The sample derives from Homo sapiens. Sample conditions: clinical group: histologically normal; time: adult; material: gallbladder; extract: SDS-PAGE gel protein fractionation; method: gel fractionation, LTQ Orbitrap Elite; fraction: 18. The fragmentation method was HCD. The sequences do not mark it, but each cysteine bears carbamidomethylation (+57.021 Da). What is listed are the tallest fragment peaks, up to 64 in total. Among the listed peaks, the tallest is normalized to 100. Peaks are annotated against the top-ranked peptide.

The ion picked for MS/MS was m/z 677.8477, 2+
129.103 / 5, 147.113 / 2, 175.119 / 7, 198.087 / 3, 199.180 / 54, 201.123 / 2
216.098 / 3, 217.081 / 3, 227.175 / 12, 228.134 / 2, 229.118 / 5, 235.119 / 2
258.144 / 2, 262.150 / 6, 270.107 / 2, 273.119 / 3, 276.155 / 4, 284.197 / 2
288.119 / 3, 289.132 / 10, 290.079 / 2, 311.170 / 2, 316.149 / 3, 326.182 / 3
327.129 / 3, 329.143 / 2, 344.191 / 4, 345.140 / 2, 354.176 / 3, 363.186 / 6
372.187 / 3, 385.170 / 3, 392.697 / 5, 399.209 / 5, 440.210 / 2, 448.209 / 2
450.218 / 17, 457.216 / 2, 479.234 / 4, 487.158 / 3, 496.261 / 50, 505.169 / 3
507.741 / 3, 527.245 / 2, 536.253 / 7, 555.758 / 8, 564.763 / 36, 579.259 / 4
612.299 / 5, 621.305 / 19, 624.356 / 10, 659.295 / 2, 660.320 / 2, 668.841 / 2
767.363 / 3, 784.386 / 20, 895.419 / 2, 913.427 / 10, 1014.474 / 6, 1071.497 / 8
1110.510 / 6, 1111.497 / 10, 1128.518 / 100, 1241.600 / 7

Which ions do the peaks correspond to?
175.119: y1 +R, 262.150: y2 +S, 399.209: y3 +H, 496.261: y4 +P, 624.356: y5 +K, 784.386: y6 +C, 392.697: y6^2, 913.427: y7 +E, 457.216: y7^2, 1014.474: y8 +T, 507.741: y8^2, 1071.497: y9 +G, 536.253: y9^2, 1128.518: y10 +G, 564.763: y10^2, 1241.600: y11 +I, 621.305: y11^2, 227.175: b2 +II, 284.197: b3 +G, 479.234: y4-NH3, 767.363: y6-NH3, 895.419: y7-H2O, 448.209: y7-H2O^2, 527.245: y9-H2O^2, 1110.510: y10-H2O, 1111.497: y10-NH3, 555.758: y10-H2O^2, 612.299: y11-H2O^2, 199.180: a2, 668.841: precursor-H2O^2, 198.087: internal-GGT-H2O, 216.098: internal-GGT, 228.134: internal-IGG, 235.119: internal-PH, 270.107: internal-GTE-H2O, 288.119: internal-GTE, 289.132: internal-CK, 290.079: internal-EC, 345.140: internal-GGTE

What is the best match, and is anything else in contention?
1. IIGGTECKPHSR | firm